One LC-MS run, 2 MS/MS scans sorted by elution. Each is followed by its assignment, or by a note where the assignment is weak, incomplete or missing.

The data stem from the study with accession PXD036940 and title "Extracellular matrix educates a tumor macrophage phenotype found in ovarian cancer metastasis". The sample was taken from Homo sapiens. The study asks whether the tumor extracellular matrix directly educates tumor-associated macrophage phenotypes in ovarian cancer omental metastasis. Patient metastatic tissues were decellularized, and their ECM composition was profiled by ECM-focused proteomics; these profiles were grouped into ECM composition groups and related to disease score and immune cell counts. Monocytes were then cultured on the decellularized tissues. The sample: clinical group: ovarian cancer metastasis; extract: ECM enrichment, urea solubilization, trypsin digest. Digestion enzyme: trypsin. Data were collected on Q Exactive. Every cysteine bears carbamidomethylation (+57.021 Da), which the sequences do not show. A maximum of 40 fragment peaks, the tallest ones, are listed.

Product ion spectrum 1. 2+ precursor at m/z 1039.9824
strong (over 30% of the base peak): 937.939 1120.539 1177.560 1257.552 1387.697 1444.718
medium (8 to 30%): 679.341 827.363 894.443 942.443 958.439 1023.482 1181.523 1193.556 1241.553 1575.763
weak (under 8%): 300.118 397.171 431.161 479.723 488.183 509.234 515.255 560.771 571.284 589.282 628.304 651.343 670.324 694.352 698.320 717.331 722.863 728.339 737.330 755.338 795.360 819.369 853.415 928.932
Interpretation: GFP(+15.99)GEMGPIGPP(+15.99)GPQGPP(+15.99)GER (65%)
Fragment ions:
mz,ion
571.284,y5+
628.304,y6+
853.415,y8+
1023.482,y10+
1120.539,y11+
560.771,y11++
1177.560,y12+
589.282,y12++
1387.697,y14+
694.352,y14++
1444.718,y15+
722.863,y15++
1575.763,y16+
937.939,y19++
928.932,y19-H2O++
300.118,int(P(+15.99)GE)
397.171,int(PP(+15.99)GE)
431.161,int(P(+15.99)GEM)
488.183,int(P(+15.99)GEMG)

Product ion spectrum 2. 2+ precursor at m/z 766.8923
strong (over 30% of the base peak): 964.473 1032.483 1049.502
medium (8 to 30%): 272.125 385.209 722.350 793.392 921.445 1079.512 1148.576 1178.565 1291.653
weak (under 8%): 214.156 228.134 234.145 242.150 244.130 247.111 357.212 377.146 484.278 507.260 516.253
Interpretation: (+43.01)-DLLVQQASQCLSK (80%)
Fragment ions:
mz,ion
234.145,y2+
507.260,y4+
722.350,y6+
793.392,y7+
921.445,y8+
1049.502,y9+
1148.576,y10+
272.125,b2+
385.209,b3+
484.278,b4+
1032.483,y9-NH3+
516.253,y9-H2O++
244.130,a2+
357.212,a3+
228.134,int(VQ)